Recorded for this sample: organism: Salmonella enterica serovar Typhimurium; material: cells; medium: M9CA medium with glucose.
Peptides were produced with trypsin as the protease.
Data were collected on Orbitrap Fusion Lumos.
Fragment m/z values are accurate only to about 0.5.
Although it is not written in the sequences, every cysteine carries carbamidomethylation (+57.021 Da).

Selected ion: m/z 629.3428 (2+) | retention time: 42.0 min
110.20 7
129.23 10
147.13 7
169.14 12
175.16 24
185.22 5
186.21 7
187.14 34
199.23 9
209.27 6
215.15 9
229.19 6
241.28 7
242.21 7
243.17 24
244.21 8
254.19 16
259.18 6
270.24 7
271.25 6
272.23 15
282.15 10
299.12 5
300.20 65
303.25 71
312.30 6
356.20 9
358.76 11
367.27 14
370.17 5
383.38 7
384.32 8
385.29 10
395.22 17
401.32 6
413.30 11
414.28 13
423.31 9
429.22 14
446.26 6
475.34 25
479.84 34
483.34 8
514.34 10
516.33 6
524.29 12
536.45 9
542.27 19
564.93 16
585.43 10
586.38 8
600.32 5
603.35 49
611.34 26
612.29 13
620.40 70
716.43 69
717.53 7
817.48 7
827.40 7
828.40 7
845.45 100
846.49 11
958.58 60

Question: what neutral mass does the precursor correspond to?
Neutral mass = 2 × (m/z − 1.00728) = 1256.671 Da.

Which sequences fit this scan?
EGIIEIQGDKR
P(correct): 0.99

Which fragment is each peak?
- 169.14: b2-H2O
- 175.16: y1
- 187.14: b2
- 272.23: a3
- 282.15: b3-H2O
- 300.20: b3
- 303.25: y2
- 358.76: y6++
- 385.29: a4
- 395.22: b4-H2O
- 401.32: y3-NH3
- 413.30: b4
- 414.28: y7-H2O++
- 423.31: y7++
- 475.34: y4
- 479.84: y8++
- 514.34: a5
- 524.29: b5-H2O
- 536.45: y9++
- 542.27: b5
- 564.93: y10++
- 585.43: y5-H2O
- 603.35: y5
- 620.40: parent-H2O++
- 716.43: y6
- 717.53: y6 isotope
- 827.40: y7-H2O
- 845.45: y7
- 846.49: y7 isotope
- 958.58: y8

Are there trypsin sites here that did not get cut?
1 (after K10).